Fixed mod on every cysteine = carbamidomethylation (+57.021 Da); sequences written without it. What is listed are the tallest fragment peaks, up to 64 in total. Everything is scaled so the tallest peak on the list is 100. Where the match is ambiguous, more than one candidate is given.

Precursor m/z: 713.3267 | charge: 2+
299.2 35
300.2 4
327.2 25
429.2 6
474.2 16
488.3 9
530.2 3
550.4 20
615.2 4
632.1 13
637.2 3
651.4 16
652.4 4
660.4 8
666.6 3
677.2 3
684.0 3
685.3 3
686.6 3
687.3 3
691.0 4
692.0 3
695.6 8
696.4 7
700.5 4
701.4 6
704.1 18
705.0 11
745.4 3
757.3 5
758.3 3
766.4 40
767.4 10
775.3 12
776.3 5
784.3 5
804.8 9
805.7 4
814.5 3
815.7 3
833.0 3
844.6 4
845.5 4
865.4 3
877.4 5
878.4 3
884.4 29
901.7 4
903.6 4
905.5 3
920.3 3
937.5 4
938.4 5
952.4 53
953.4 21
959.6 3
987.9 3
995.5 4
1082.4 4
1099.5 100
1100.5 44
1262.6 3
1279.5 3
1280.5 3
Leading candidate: YYFWDYGNGLK
Reliability: 99%
PTMs: none
Share of listed intensity explained: 72%
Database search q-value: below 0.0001
Stretches of unproven order: N8-L10
Interpreted peaks: {"y5": 488.3, "y6": 651.4, "y7": 766.4, "y8": 952.4, "y9": 1099.5, "y9^2+": 550.4, "y10^2+": 632.1, "b2": 327.2, "b3": 474.2, "b4": 660.4, "b5": 775.3, "b6": 938.4, "b7": 995.5, "b10": 1279.5, "y9-NH3": 1082.4, "b5-H2O": 757.3, "b6-H2O": 920.3, "a2 or y3-H2O": 299.2, "precursor-H2O^2+": 704.1, "y6 isotope": 652.4, "b5-H2O isotope": 758.3, "y7 isotope": 767.4, "b5 isotope": 776.3, "y8 isotope": 953.4, "y9 isotope": 1100.5}

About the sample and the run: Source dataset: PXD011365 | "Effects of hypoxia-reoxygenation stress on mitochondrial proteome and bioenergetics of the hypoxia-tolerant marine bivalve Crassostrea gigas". The biological source of the sample is Magallana gigas. Experimental condition: material: gill mitochondria; extract: phosphoprotein-enriched mitochondrial proteins. Protein cleavage by trypsin. MS2 resolution: low (0.5 m/z tolerance).